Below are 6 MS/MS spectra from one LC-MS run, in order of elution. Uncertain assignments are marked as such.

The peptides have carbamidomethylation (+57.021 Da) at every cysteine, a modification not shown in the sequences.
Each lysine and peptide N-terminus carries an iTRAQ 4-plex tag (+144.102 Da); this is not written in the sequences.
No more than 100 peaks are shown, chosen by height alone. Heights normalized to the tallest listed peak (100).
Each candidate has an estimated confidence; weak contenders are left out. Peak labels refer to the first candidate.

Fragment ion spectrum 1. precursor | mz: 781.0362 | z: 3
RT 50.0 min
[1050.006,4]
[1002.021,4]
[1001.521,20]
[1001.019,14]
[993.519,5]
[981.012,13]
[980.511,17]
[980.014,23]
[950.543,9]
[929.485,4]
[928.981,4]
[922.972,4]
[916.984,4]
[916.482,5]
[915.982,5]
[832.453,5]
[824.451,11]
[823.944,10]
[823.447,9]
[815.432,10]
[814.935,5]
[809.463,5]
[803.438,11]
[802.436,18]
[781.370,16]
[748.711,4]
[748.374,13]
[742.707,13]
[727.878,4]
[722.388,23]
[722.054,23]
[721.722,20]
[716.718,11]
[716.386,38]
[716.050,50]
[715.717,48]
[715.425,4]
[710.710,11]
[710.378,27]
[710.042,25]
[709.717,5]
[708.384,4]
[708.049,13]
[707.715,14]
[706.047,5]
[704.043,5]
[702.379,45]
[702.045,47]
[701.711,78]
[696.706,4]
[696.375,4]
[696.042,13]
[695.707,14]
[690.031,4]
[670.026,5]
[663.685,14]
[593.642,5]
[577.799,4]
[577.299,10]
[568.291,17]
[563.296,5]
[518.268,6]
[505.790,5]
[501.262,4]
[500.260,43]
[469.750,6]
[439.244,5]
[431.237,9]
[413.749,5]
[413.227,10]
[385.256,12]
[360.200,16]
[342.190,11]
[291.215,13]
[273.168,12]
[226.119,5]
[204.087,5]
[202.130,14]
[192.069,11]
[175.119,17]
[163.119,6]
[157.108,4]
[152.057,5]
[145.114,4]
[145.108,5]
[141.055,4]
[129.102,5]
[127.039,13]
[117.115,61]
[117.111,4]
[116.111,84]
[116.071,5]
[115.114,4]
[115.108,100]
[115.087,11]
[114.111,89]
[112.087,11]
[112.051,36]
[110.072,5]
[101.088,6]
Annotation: 175.119: y1, 385.256: y3, 413.749: y7 2+, 505.790: y9 2+, 202.130: b1, 273.168: b2, 360.200: b3, 431.237: b4, 157.108: y1-H2O, 809.463: y7-NH3, 823.447: y15-H3PO4 2+, 342.190: b3-H2O, 413.227: b4-H2O, 500.260: b5-H3PO4, 469.750: b9-H3PO4 2+, 748.374: p-H3PO4 3+, 439.244: int(PQGR), 112.087: R-NH3 immonium, 145.108: tag ion, 114.111: reporter ion, 115.108: reporter ion, 115.114: reporter ion, 116.111: reporter ion, 117.111: reporter ion, 117.115: reporter ion, 501.262: b5-H3PO4 iso1, 748.711: p-H3PO4 3+ iso1, 823.944: y15-H3PO4 2+ iso1, 824.451: y15-H3PO4 2+ iso2
Interpretation: GASAS(ph)PQGRQS(ph)PSPSTRPIR [55%]; or GASAS(ph)PQGRQSPS(ph)PSTRPIR [40%]
Positional isomers that this scan does not fully resolve.

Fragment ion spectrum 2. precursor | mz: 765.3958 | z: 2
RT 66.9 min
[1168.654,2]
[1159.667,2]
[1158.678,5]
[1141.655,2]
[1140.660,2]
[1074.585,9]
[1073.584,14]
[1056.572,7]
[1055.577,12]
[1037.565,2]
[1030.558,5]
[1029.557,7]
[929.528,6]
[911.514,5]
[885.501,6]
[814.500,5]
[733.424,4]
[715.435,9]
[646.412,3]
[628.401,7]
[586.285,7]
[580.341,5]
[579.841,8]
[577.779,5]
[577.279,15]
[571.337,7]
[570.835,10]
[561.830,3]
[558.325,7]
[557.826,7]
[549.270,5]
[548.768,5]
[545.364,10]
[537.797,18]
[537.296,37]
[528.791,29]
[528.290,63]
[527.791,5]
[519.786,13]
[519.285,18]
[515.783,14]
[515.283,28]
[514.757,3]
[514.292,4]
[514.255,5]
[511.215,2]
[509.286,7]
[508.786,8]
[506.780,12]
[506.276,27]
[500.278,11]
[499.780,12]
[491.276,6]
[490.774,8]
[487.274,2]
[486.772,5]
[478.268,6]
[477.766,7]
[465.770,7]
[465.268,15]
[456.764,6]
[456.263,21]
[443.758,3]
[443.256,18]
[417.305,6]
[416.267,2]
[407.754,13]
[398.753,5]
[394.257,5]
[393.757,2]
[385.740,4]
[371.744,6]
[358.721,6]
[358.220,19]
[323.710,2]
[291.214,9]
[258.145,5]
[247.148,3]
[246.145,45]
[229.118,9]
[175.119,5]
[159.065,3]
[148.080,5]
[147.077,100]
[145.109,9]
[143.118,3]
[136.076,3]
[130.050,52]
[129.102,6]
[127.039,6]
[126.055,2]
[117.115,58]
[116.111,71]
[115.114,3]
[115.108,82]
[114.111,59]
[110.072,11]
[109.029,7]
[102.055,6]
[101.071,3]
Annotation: 147.077: y1, 246.145: y2, 417.305: b1, 545.364: b2, 646.412: b3, 514.255: b6 2+, 586.285: b8 2+, 130.050: y1-NH3, 229.118: y2-NH3, 628.401: b3-H2O, 715.435: b4-H3PO4, 814.500: b5-H3PO4, 407.754: b5-H3PO4 2+, 929.528: b6-H3PO4, 465.268: b6-H3PO4 2+, 508.786: b7-H3PO4 2+, 548.768: b7-H2O 2+, 1073.584: b8-H3PO4, 537.296: b8-H3PO4 2+, 577.279: b8-H2O 2+, 258.145: int(SGI), 101.071: Q immonium, 145.109: tag ion, 114.111: reporter ion, 115.108: reporter ion, 115.114: reporter ion, 116.111: reporter ion, 117.115: reporter ion, 148.080: y1 iso1, 247.148: y2 iso1, 465.770: b6-H3PO4 2+ iso1, 509.286: b7-H3PO4 2+ iso1, 514.757: b6 2+ iso1, 537.797: b8-H3PO4 2+ iso1, 549.270: b7-H2O 2+ iso1, 577.779: b8-H2O 2+ iso1, 1074.585: b8-H3PO4 iso1
Interpretation: KQTS(ph)VDSGIVQ [98%]

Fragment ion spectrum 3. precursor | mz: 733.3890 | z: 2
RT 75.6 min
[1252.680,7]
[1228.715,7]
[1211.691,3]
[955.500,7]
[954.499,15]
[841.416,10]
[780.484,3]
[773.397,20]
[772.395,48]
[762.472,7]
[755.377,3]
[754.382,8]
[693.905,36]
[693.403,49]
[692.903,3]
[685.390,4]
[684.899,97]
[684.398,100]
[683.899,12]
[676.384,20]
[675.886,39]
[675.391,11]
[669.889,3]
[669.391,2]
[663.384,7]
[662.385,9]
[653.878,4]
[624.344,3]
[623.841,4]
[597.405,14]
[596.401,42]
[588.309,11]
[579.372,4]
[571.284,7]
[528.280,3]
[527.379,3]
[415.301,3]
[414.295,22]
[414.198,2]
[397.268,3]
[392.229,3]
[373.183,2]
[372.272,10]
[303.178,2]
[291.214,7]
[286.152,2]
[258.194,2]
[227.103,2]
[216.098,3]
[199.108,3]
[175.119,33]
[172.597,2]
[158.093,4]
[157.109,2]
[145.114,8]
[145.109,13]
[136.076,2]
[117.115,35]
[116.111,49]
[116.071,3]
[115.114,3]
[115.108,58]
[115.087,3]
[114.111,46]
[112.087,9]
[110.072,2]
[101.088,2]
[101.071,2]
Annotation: 175.119: y1, 303.178: y2, 588.309: y5, 772.395: y7, 258.194: b1, 414.295: b2, 527.379: b3, 157.109: y1-H2O, 158.093: y1-NH3, 286.152: y2-NH3, 373.183: y3-NH3, 571.284: y5-NH3, 754.382: y7-H2O, 841.416: y8-H3PO4, 954.499: y9-H3PO4, 397.268: b2-NH3, 596.401: b4-H3PO4, 780.484: b6-H3PO4, 684.398: p-H3PO4 2+, 199.108: int(PT), 216.098: int(SQ), 414.198: int(PTSQ), 101.071: Q immonium, 112.087: R-NH3 immonium, 145.109: tag ion, 114.111: reporter ion, 115.108: reporter ion, 115.114: reporter ion, 116.111: reporter ion, 117.115: reporter ion, 415.301: b2 iso1, 597.405: b4-H3PO4 iso1, 684.899: p-H3PO4 2+ iso1, 773.397: y7 iso1, 955.500: y9-H3PO4 iso1
Interpretation: LRLS(ph)PSPTSQR [99%]

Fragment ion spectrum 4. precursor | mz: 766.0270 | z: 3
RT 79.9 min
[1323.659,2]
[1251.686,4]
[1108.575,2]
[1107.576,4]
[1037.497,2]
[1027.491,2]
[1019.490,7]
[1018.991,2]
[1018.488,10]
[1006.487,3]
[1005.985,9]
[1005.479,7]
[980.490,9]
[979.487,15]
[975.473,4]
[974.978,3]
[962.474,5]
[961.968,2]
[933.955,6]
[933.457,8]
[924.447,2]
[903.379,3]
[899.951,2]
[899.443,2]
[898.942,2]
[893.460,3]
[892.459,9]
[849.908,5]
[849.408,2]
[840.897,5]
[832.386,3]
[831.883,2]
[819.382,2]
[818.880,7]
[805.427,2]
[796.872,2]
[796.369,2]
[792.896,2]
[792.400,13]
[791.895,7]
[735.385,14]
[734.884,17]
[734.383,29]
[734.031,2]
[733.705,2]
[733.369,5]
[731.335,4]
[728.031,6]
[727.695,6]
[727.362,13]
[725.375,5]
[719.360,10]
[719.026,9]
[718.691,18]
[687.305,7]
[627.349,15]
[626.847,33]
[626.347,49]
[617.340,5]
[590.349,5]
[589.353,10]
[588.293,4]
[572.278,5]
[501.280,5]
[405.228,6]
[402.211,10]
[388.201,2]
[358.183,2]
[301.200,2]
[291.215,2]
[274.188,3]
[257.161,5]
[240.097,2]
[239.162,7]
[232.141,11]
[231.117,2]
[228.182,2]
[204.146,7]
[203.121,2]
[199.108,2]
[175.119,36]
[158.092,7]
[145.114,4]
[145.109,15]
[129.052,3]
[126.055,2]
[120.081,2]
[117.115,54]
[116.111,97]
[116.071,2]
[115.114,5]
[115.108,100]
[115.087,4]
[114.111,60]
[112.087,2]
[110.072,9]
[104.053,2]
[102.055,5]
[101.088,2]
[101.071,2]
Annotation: 175.119: y1, 274.188: y2, 405.228: y3, 203.121: y3 2+, 589.353: y5, 805.427: y7, 892.459: y8, 979.487: y9, 1251.686: y10, 626.347: y10 2+, 734.383: y12 2+, 791.895: y13 2+, 849.408: y14 2+, 898.942: y15 2+, 232.141: b1, 158.092: y1-NH3, 257.161: y2-NH3, 388.201: y3-NH3, 962.474: y9-NH3, 617.340: y10-H2O 2+, 725.375: y12-H2O 2+, 933.457: y16-H3PO4 2+, 402.211: b3-H3PO4, 501.280: b4-H3PO4, 731.335: b6-H3PO4, 832.386: b7-H3PO4, 840.897: b14-H3PO4 2+, 204.146: a1, 733.369: p-H3PO4 3+, 231.117: int(MV), 102.055: E immonium, 104.053: M immonium, 112.087: R-NH3 immonium, 145.109: tag ion, 114.111: reporter ion, 115.108: reporter ion, 115.114: reporter ion, 116.111: reporter ion, 117.115: reporter ion, 626.847: y10 2+ iso1, 627.349: y10 2+ iso2, 733.705: p-H3PO4 3+ iso1, 734.884: y12 2+ iso1, 735.385: y12 2+ iso2, 792.400: y13 2+ iso1, 792.896: y13 2+ iso2, 893.460: y8 iso1, 899.443: y15 2+ iso1, 899.951: y15 2+ iso2, 933.955: y16-H3PO4 2+ iso1, 980.490: y9 iso1
Interpretation: STS(ph)VDDTDKSSSEAIMVR [98%]

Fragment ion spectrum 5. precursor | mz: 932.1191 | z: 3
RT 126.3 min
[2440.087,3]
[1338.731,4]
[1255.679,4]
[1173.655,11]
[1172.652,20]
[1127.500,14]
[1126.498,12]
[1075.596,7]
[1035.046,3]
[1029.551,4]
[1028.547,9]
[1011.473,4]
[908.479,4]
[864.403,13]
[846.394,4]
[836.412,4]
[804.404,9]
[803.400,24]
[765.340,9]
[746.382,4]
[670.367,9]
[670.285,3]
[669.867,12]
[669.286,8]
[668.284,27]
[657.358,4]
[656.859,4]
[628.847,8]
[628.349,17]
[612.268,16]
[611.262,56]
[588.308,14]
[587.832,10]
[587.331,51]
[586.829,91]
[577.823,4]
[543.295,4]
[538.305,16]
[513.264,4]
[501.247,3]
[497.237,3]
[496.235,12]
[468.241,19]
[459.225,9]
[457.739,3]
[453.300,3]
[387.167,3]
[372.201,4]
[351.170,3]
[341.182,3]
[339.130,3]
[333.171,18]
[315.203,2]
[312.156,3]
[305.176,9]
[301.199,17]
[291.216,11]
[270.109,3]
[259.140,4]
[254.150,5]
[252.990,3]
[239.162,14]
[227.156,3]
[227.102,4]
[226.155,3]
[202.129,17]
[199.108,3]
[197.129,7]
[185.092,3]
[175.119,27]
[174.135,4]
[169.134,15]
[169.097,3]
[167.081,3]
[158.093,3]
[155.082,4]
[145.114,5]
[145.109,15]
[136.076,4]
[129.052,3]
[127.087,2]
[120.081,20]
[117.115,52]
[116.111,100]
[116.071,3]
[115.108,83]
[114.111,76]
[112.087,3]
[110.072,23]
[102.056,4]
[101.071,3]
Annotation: 175.119: y1, 588.308: y6, 746.382: y8, 803.400: y9, 1075.596: y10, 538.305: y10 2+, 1172.652: y11, 586.829: y11 2+, 202.129: b1, 333.171: b2, 496.235: b3, 611.262: b4, 668.284: b5, 765.340: b6, 864.403: b7, 1011.473: b8, 1126.498: b9, 158.093: y1-NH3, 259.140: y2-NH3, 577.823: y11-H2O 2+, 1255.679: y12-H3PO4, 628.349: y12-H3PO4 2+, 846.394: b7-H2O, 174.135: a1, 305.176: a2, 468.241: a3, 836.412: a7, 127.087: int(GP-CO), 155.082: int(GP), 169.097: int(PA), 169.134: int(PV-CO), 197.129: int(PV), 199.108: int(TP), 254.150: int(GPV), 270.109: int(DGP), 459.225: int(PVFD), 112.087: R-NH3 immonium, 120.081: F immonium, 136.076: Y immonium, 145.109: tag ion, 114.111: reporter ion, 115.108: reporter ion, 116.111: reporter ion, 117.115: reporter ion, 497.237: b3 iso1, 587.331: y11 2+ iso1, 587.832: y11 2+ iso2, 612.268: b4 iso1, 628.847: y12-H3PO4 2+ iso1, 669.286: b5 iso1, 670.285: b5 iso2, 804.404: y9 iso1, 1127.500: b9 iso1, 1173.655: y11 iso1
Interpretation: GMYDGPVFDLTTT(ph)PKGGTPAGSTR [98%]

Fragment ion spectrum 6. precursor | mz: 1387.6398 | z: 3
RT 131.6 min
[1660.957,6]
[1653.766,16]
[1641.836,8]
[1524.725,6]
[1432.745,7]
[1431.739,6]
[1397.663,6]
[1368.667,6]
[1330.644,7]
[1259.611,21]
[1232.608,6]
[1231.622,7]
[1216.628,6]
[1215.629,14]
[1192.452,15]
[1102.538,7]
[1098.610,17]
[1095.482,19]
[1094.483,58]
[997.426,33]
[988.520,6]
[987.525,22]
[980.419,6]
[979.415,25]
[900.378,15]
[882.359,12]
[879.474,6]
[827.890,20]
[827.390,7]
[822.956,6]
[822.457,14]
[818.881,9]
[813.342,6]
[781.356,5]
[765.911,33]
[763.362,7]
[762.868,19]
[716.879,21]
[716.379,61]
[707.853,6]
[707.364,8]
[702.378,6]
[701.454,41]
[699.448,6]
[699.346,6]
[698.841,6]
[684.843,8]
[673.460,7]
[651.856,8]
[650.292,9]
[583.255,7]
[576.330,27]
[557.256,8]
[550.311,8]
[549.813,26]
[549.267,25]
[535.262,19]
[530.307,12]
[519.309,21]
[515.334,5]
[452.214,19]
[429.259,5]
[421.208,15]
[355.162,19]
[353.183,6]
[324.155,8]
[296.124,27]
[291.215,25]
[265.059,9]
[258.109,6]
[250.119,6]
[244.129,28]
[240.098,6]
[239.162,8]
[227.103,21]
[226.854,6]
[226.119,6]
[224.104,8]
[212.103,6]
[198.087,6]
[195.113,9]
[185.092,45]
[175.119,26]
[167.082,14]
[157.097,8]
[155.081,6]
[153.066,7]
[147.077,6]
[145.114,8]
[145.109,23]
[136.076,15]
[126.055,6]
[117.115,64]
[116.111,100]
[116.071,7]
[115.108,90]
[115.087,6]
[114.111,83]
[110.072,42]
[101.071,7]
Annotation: 1192.452: y10, 429.259: b4, 701.454: b5, 1098.610: b10, 549.813: b10 2+, 651.856: b12 2+, 1431.739: b13, 716.379: b13 2+, 765.911: b14 2+, 822.457: b15 2+, 879.474: b16 2+, 185.092: y2-H3PO4, 265.059: y2-H2O, 900.378: y8-H3PO4, 997.426: y9-H3PO4, 1094.483: y10-H3PO4, 707.364: b13-H2O 2+, 707.853: b13-NH3 2+, 1524.725: b29-H2O 2+, 673.460: a5, 226.119: int(PAG), 324.155: int(EPP), 355.162: int(PEQ), 421.208: int(EPPP), 452.214: int(PPEQ), 549.267: int(PPPEQ), 583.255: int(PPEQM), 101.071: Q immonium, 145.109: tag ion, 114.111: reporter ion, 115.108: reporter ion, 116.111: reporter ion, 117.115: reporter ion, 550.311: b10 2+ iso1, 716.879: b13 2+ iso1, 822.956: b15 2+ iso1, 1095.482: y10-H3PO4 iso1, 1432.745: b13 iso1
Interpretation: VGGAKPAGGDFGEVLNSTANATSTM(ox)TTEPPPEQMTES(ph)P [85%]; or another sequence or form [15%]

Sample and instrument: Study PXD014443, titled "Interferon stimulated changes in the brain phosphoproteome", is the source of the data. Species: Mus musculus. Conditions of this sample: material: primary astrocytes; extract: singly phosphorylated peptides; fraction: 2. Digestion protease: trypsin. Analysis was carried out on Q Exactive.